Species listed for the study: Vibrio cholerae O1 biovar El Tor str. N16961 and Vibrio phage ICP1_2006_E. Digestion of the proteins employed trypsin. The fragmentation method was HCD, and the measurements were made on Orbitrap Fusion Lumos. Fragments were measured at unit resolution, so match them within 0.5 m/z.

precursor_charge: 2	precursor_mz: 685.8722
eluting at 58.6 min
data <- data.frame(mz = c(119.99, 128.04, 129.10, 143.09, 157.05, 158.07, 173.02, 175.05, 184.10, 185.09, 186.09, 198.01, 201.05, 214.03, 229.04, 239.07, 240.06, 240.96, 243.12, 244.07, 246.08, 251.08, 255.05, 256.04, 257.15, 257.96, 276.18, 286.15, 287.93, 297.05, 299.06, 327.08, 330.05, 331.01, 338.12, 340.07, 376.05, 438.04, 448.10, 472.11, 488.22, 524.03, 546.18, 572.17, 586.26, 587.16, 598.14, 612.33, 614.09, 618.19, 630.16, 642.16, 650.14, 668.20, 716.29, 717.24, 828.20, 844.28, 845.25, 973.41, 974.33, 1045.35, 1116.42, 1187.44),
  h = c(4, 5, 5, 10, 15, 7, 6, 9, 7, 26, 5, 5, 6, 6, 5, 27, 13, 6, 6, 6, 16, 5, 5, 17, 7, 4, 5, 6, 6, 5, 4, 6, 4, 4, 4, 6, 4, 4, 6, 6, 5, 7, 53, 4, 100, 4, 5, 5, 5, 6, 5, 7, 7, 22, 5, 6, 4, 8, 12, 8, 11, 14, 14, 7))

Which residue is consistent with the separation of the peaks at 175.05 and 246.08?
The spacing comes out at 71.03. That corresponds to alanine (A), residue mass 71.04.

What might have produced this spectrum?
1. ALAAAEQVELEAR 99%

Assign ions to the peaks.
[(157.05, "a(2) or y(1)-H2O"), (175.05, "y(1)"), (185.09, "b(2)"), (229.04, "y(2)-NH3"), (239.07, "b(3)-NH3"), (246.08, "y(2)"), (256.04, "b(3)"), (299.06, "a(4)"), (327.08, "b(4)"), (488.22, "y(4)"), (716.29, "y(6)"), (973.41, "y(8)")]

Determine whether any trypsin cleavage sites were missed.
No.

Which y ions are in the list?
y1, y2, y4, y6 and y8.

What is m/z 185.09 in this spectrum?
The signal at m/z 185.09 is annotated b(2): the first 2 residues (AL), charge 1+.